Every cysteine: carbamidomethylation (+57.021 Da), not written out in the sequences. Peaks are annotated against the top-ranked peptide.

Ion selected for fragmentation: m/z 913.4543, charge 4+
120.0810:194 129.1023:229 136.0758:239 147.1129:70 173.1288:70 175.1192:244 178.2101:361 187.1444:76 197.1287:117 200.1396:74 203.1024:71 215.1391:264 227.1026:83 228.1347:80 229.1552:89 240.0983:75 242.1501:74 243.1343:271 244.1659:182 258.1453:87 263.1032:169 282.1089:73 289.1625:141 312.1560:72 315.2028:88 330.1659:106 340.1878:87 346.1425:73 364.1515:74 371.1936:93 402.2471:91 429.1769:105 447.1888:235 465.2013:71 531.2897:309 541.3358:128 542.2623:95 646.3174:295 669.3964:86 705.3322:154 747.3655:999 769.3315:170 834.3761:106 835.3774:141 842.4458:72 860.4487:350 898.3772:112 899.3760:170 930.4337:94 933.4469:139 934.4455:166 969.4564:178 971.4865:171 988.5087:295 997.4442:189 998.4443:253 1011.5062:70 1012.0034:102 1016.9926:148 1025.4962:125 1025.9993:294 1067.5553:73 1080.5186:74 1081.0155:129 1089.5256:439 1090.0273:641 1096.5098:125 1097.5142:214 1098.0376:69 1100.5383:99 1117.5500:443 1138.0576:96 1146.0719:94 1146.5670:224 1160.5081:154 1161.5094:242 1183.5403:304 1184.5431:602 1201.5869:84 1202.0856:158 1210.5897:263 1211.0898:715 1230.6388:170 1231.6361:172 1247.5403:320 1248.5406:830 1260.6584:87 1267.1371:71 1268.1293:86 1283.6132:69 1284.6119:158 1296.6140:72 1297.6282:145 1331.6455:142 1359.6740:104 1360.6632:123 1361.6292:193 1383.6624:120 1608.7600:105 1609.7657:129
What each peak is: imm Y at 136.0758; y1 at 175.1192; b2 at 258.1453; y2 at 289.1625; int(LTD-H2O) at 312.1560; int(LTD) at 330.1659; int(QIE) at 371.1936; y3 at 402.2471; y4 at 531.2897; b5 at 541.3358; y5 at 646.3174; b6 at 669.3964; y6 at 747.3655; y7-H2O at 842.4458; y7 at 860.4487; y8-NH3 at 971.4865; y8 at 988.5087; b20-NH3++ at 1016.9926; b20++ at 1025.4962; b20++ isotope at 1025.9993; b11-H2O at 1067.5553; b21-H2O++ at 1080.5186; b21-NH3++ at 1081.0155; b21++ at 1089.5256; b21++ isotope at 1090.0273; y9 at 1117.5500; b22++ at 1146.0719; b22++ isotope at 1146.5670; y21++ at 1201.5869; b23-NH3++ at 1202.0856; b23++ at 1210.5897; b23++ isotope at 1211.0898; y10 at 1230.6388; y10 isotope at 1231.6361; b24++ at 1267.1371; b25++ at 1331.6455; y11 at 1359.6740; y11 isotope at 1360.6632
Suggested sequence: KELAVQSGNGTYSDADRGSIQIEIEQLTDEINR isolated at M+1
Match confidence: good
Alternatives: none found
Mods: none; Formula: C152H249N45O59; Theoretical neutral mass: 3648.7867 Da; Intensity explained: 47%; Observed mass: 3649.788 Da (M+1 peak); Residues the ladder does not order: K1-E2, L3-V5, S7-Y12, S13-I20

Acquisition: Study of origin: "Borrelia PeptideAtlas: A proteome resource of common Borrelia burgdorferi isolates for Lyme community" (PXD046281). The specimen is from Borreliella burgdorferi. Conditions of this sample: run type: fraction series; strain: B31-5A4; extract: total proteome, high pH reversed-phase fractionation; fraction: fraction 14.